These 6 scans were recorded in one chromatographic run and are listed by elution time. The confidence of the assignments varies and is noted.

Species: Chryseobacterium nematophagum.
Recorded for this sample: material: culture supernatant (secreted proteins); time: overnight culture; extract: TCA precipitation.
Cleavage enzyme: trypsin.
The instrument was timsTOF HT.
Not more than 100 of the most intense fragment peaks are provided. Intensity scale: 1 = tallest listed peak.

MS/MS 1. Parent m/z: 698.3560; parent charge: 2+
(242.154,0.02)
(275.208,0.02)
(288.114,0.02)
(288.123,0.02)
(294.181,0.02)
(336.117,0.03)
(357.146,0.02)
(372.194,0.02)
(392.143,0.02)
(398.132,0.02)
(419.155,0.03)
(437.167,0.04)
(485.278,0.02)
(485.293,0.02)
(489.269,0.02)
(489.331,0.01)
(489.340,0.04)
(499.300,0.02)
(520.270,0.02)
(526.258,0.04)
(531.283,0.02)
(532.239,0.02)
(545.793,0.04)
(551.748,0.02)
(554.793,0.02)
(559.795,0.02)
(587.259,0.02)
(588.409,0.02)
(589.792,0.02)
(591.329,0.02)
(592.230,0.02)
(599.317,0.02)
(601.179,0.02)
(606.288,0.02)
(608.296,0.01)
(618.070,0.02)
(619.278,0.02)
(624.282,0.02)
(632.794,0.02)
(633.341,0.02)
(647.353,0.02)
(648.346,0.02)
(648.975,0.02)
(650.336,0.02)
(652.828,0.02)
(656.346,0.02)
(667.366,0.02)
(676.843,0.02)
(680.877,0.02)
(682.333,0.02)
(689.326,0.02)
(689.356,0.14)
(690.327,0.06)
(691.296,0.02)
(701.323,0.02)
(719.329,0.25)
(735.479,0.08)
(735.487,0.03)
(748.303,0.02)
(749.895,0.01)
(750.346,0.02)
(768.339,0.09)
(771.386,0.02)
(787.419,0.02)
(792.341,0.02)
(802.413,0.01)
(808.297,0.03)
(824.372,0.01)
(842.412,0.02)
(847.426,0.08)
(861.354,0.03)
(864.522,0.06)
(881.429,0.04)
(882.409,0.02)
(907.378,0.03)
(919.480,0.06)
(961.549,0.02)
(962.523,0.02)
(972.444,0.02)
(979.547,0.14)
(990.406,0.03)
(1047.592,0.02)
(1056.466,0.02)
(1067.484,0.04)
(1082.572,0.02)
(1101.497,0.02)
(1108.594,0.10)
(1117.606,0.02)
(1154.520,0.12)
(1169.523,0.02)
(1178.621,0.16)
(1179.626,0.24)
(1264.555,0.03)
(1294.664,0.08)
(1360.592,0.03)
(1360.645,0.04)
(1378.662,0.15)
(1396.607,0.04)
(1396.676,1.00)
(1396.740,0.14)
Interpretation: TN(deam)AEN(deam)EFVTIKK - 99%
Theoretical neutral mass: 1394.6929 Da
Precursor mass error: +3.2 ppm
Protein match: Keratin, type II cytoskeletal 1 (KRT1, P04264)
Location: 278-289
Organism: Homo sapiens
Labelled peaks: y2 = 275.208 | y4 = 489.340 | y5 = 588.409 | y6 = 735.479 | y7 = 864.522 | y8 = 979.547 | y9 = 1108.594 | y9(2+) = 554.793 | y10 = 1179.626 | y11 = 1294.664 | b3 = 288.123 | b7 = 808.297 | b8 = 907.378 | y8-H2O = 961.549 | y8-NH3 = 962.523 | y9-H2O(2+) = 545.793 | b9-H2O = 990.406 | p-H2O(2+) = 689.356

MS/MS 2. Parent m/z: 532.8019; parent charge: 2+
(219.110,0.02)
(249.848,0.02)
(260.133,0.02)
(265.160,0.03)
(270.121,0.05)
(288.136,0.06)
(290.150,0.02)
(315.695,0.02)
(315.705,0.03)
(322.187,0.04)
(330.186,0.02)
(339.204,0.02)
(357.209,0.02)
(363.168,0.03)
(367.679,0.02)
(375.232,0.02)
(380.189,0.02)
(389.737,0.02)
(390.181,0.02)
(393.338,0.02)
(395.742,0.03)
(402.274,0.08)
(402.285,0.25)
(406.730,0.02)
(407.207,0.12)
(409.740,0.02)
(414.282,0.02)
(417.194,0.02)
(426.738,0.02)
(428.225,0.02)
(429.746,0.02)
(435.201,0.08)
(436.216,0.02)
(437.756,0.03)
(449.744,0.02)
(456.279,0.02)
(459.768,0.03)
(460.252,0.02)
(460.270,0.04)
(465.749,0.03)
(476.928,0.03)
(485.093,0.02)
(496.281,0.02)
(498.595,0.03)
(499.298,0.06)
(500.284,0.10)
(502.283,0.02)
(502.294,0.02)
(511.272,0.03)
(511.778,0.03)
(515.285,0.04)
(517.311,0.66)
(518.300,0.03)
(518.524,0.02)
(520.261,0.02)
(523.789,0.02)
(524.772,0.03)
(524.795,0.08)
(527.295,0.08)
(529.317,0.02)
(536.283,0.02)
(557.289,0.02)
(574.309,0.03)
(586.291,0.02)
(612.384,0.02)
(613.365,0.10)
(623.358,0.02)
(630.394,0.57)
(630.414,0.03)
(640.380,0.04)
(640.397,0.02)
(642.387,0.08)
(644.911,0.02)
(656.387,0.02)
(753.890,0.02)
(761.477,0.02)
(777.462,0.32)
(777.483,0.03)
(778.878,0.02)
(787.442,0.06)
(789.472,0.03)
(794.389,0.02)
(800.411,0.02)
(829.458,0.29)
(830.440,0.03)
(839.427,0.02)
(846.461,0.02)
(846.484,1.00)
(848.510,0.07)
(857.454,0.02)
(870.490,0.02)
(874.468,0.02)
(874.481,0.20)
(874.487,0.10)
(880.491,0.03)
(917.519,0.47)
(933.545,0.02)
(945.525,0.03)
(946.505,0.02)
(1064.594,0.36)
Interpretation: FAS(-h2o)FIDKVR - 90%
Theoretical neutral mass: 1063.5815 Da
Precursor mass error: +7.3 ppm
Labelled peaks: y3 = 402.285 | y4 = 517.311 | y5 = 630.394 | y5(2+) = 315.705 | y6 = 777.462 | y7 = 846.484 | y8 = 917.519 | b2 = 219.110 | b3 = 288.136 | b4 = 435.201 | y4-H2O = 499.298 | y4-NH3 = 500.284 | y5-H2O = 612.384 | y5-NH3 = 613.365 | y7-NH3 = 829.458 | b3-H2O = 270.121 | b4-H2O = 417.194 | a4 = 407.207 | p-H2O(2+) = 523.789 | p = 1064.594 | internal-IDKV = 456.279

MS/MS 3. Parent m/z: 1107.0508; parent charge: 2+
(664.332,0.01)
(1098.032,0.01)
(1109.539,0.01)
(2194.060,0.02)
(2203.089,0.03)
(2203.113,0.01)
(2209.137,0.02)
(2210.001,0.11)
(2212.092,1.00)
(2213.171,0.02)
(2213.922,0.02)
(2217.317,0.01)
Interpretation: no confident match

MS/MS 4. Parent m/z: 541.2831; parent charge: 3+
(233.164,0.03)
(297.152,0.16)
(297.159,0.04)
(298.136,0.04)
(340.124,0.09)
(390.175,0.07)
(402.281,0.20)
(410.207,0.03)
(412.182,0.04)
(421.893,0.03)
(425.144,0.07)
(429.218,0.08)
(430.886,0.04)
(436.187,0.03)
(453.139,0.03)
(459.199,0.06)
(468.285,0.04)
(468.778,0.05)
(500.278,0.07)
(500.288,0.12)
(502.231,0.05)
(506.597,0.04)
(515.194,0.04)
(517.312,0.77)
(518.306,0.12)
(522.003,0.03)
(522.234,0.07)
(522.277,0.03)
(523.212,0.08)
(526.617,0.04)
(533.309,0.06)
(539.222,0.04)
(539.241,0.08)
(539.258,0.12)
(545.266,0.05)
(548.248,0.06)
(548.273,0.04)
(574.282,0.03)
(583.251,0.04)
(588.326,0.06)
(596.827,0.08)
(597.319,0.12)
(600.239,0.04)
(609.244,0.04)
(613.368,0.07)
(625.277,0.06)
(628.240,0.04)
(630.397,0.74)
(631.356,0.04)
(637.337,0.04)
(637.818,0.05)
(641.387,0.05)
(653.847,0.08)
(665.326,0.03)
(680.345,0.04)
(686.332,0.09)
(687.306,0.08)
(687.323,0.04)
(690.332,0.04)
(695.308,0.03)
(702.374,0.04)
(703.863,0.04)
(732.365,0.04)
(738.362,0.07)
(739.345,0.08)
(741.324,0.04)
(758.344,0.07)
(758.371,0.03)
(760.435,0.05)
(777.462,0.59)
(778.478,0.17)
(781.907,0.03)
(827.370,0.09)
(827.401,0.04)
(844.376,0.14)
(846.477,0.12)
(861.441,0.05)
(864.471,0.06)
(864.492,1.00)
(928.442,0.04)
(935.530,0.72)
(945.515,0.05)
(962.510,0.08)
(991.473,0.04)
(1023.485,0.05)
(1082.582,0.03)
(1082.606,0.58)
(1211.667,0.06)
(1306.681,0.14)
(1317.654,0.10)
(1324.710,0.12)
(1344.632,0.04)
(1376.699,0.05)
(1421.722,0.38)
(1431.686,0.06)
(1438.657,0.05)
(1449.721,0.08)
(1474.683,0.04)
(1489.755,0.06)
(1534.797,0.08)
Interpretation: SLNNQ(-nh3)FASFIDKVR - 40% / SLN(-nh3)NQFASFIDKVR - 25% / SLNN(-nh3)QFASFIDKVR - 5%
The doubt is over which residue is modified.
Labelled peaks (best match): y3 = 402.281 | y4 = 517.312 | y5 = 630.397 | y6 = 777.462 | y7 = 864.492 | y8 = 935.530 | y9 = 1082.606 | y10(2+) = 597.319 | y12 = 1421.722 | y13 = 1534.797 | b6 = 687.306 | b7 = 758.344 | y4-NH3 = 500.278 | y5-NH3 = 613.368 | y6-NH3 = 760.435 | y7-H2O = 846.477 | b3-H2O = 297.159 | b3-NH3 = 298.136 | b4-NH3 = 412.182 | b5-H2O = 522.234 | b5-NH3 = 523.212 | b7-NH3 = 741.324 | b8-H2O = 827.370 | internal-NNQ(-nh3) = 340.124

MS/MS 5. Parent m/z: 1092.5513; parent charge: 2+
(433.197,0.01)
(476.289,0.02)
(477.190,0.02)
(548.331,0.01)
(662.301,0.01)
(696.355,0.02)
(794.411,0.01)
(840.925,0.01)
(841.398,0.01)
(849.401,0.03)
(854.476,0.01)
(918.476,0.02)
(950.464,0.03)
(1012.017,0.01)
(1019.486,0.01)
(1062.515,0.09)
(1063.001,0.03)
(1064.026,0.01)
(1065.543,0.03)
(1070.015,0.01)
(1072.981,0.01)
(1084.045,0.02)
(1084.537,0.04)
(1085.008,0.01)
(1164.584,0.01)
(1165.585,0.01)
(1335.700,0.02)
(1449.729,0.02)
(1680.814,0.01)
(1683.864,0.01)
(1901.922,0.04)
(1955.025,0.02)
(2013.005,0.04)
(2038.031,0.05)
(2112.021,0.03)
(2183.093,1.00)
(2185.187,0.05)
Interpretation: GILGYTEDAVVSQDFIGDKR picked at isotope +1 - 50%
Labelled peaks: y9 = 1065.543 | y10 = 1164.584 | y13 = 1449.729 | y17(2+) = 950.464 | y18 = 2013.005 | b8 = 849.401 | b10 = 1019.486 | p = 2183.093 | y10 M+1 = 1165.585

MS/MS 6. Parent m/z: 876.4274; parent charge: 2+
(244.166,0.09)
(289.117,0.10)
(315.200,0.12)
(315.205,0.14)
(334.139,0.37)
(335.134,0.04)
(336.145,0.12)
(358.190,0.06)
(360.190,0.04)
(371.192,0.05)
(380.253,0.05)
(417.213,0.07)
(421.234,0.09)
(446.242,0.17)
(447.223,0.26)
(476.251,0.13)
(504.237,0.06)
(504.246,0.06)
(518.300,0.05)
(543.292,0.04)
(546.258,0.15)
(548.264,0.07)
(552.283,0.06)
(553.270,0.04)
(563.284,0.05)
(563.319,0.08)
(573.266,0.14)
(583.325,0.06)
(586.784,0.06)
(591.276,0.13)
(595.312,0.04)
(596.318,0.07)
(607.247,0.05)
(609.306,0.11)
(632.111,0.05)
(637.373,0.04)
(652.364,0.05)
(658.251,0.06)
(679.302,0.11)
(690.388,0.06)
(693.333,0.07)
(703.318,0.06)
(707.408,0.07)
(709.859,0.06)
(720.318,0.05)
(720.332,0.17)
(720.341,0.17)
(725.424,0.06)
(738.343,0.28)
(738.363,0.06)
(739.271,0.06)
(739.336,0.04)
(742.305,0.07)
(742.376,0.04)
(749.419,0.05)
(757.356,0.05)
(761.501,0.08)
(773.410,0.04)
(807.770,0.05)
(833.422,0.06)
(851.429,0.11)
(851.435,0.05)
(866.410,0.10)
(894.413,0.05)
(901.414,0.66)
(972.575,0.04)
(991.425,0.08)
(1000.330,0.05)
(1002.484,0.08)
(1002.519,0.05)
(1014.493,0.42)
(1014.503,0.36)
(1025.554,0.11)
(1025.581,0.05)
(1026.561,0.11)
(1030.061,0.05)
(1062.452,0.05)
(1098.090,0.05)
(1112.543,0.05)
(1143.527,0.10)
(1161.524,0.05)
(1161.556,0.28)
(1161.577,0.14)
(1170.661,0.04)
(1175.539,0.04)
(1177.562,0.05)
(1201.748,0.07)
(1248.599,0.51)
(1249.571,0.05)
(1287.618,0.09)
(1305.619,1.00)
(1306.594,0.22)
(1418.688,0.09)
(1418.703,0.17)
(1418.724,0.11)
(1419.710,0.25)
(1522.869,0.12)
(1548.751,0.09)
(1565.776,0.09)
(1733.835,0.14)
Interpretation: DAFLGSFLYEYS(fo)RR - 85%
Theoretical neutral mass: 1750.8315 Da
Precursor mass error: +5.0 ppm
Protein match: Albumin (ALB, P02769)
Location: 347-360
Organism: Bos taurus
Labelled peaks: y3 = 446.242 | y4 = 609.306 | y6 = 901.414 | y7 = 1014.503 | y8 = 1161.577 | y9 = 1248.599 | y10 = 1305.619 | y11 = 1418.703 | y11(2+) = 709.859 | y12 = 1565.776 | b3 = 334.139 | b4 = 447.223 | b5 = 504.246 | b6 = 591.276 | b7 = 738.343 | b8 = 851.429 | b9 = 1014.493 | b10 = 1143.527 | b11 = 1306.594 | y5-H2O = 720.341 | y10-H2O = 1287.618 | y12-NH3 = 1548.751 | b6-H2O = 573.266 | b7-H2O = 720.332 | b8-H2O = 833.422 | a5 = 476.251 | a6 = 563.284 | y11 M+1 = 1419.710